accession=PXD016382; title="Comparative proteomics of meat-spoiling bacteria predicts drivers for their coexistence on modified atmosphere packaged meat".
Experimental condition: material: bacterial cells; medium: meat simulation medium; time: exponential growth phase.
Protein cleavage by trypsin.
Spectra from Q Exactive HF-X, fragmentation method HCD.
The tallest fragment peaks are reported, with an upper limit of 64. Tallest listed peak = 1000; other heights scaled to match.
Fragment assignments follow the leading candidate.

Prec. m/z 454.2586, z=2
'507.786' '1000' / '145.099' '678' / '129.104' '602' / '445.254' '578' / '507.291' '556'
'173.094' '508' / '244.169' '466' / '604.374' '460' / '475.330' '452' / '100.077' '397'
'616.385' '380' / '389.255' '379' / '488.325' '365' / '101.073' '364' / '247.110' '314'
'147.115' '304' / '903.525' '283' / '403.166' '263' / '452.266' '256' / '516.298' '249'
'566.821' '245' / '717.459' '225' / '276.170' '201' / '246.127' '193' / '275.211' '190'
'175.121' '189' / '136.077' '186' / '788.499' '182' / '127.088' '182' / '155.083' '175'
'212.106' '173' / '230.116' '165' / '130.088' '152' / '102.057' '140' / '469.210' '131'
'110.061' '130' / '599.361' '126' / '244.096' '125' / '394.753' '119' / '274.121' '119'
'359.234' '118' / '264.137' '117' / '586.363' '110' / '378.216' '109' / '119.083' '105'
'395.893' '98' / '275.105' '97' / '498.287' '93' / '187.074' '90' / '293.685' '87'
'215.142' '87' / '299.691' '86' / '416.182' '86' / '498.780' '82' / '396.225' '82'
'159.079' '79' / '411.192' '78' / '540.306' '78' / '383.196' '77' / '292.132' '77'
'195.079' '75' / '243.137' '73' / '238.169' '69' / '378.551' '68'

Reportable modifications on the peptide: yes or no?
The answer is no.

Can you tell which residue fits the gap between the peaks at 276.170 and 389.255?
A difference of 113.085 is observed; it matches leucine or isoleucine (L/I), residue mass 113.084.

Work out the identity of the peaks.
y1 +R	175.121
y2 +T	276.170
y3 +L	389.255
y4 +V	488.325
y5 +Q	616.385
b2 +QY	292.132
y5-17	599.361
y5-18(2+)	299.691
b2-18	274.121
b2-17	275.105
b3-17	403.166
a1	101.073
a2	264.137
prec-18(2+)	445.254
immonium Y	136.077

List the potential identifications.
QYQVLTR - almost certain, 99%

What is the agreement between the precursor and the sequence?
Calculated m/z 454.2534 implies an error of +11.4 ppm.

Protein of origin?
Polyphosphate kinase (ppk, A0AB35G0G9, Leuconostoc gelidum), residues 96 to 102 (shared; other genes: 1).